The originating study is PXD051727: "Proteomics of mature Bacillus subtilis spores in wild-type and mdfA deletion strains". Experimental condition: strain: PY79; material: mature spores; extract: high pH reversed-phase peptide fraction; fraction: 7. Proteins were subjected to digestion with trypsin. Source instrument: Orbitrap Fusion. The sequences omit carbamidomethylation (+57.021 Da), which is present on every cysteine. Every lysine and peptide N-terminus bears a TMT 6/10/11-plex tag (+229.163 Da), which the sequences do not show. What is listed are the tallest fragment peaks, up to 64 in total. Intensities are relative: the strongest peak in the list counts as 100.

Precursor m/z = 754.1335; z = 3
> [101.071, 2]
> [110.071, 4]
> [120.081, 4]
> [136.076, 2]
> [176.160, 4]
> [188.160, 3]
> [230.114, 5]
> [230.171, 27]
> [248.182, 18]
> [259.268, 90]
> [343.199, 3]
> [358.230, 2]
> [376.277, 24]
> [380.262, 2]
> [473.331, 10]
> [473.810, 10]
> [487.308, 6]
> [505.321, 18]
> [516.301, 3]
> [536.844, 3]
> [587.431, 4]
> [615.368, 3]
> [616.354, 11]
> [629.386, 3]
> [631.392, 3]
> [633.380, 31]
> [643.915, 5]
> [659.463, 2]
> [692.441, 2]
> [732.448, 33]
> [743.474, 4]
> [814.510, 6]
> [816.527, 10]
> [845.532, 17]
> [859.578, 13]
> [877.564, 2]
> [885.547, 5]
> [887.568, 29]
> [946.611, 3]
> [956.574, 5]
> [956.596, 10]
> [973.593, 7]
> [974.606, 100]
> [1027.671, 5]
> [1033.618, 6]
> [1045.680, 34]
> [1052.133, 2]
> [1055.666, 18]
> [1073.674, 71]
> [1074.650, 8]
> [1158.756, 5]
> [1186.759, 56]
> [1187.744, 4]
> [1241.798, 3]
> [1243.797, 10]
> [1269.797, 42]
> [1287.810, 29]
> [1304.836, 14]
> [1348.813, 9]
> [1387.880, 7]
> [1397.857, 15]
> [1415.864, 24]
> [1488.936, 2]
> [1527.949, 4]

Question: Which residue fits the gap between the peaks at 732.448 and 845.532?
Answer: The residue matching the gap of 113.084 is leucine or isoleucine (L/I), residue mass 113.084.

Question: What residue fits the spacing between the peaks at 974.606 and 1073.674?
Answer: Here the gap is 99.068, a match for valine (V) with its residue mass of 99.068.

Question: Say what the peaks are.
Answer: 376.28: y(1), 505.32: y(2), 633.38: y(3), 732.45: y(4), 845.53: y(5), 973.59: y(6), 1074.65: y(7), 587.43: b(1), 380.26: b(3)++, 887.57: b(5), 974.61: b(6), 1073.67: b(7), 1186.76: b(8), 1287.81: b(9), 1415.86: b(10), 814.51: b(12)++, 487.31: y(2)-H2O, 615.37: y(3)-H2O, 616.35: y(3)-NH3, 956.57: y(6)-NH3, 956.60: b(6)-H2O, 1055.67: b(7)-H2O, 1269.80: b(9)-H2O, 1397.86: b(10)-H2O, 859.58: a(5), 946.61: a(6), 1045.68: a(7), 1387.88: a(10), 230.11: int(TQ), 343.20: int(LTQ), 101.07: Q immonium, 230.17: whole tag

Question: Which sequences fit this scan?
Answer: KTAGASVLTQLVQEK
How sure: 0.99

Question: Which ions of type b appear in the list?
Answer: b1, b3, b5, b6, b7, b8, b9, b10 and b12.

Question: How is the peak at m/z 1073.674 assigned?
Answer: You are looking at b(7) at m/z 1073.674, which corresponds to the first 7 residues (KTAGASV), charge 1+.

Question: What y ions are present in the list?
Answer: y1, y2, y3, y4, y5, y6 and y7.